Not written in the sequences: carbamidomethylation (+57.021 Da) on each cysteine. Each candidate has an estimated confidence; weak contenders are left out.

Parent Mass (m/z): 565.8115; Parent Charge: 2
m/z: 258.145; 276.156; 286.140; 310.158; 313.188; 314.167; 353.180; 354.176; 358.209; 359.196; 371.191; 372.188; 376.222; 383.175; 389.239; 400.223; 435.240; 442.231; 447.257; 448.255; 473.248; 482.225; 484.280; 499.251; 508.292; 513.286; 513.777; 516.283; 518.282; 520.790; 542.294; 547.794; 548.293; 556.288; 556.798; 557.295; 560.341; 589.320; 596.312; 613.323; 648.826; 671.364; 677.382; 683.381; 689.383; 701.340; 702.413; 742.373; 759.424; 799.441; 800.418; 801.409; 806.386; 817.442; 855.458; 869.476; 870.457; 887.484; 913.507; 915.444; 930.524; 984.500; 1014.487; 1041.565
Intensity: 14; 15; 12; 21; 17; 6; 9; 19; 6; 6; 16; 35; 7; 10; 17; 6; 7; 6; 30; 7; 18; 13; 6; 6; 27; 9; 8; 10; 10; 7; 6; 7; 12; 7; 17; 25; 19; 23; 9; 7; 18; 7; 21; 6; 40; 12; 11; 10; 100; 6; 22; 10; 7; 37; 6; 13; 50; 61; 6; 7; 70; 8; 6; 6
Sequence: DKQGLAELEK (0.90)
Chemical formula: C48H83N13O18
Theoretical neutral mass: 1129.5979 Da
Backbone bonds with an ion: 8 of 9
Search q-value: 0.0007
Annotation: 276.16 y2, 389.24 y3, 518.28 y4, 589.32 y5, 759.42 y7, 887.48 y8, 508.29 y9(2+), 372.19 b3, 542.29 b5, 742.37 b7, 855.46 b8, 984.50 b9, 258.15 y2-H2O, 869.48 y8-H2O, 870.46 y8-NH3, 435.24 y8-H2O(2+), 354.18 b3-H2O, 556.80 parent-H2O(2+), 557.30 parent-NH3(2+), 371.19 internal GLAE

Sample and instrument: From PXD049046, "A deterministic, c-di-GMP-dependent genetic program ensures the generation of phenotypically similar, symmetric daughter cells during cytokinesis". The sample was taken from Myxococcus xanthus. The study asks how the diguanylate cyclase DmxA is recruited to the cell division site in Myxococcus xanthus and how its cytokinesis-timed c-di-GMP burst yields phenotypically similar daughter cells. Proximity labelling with miniTurbo-tagged baits (DmxA, FtsK) versus an sfGFP-miniTurbo control was used in cephalexin-treated cells to find divisome partners. The enzyme used for digestion was trypsin. Instrument and fragmentation method: Orbitrap Exploris 480, HCD.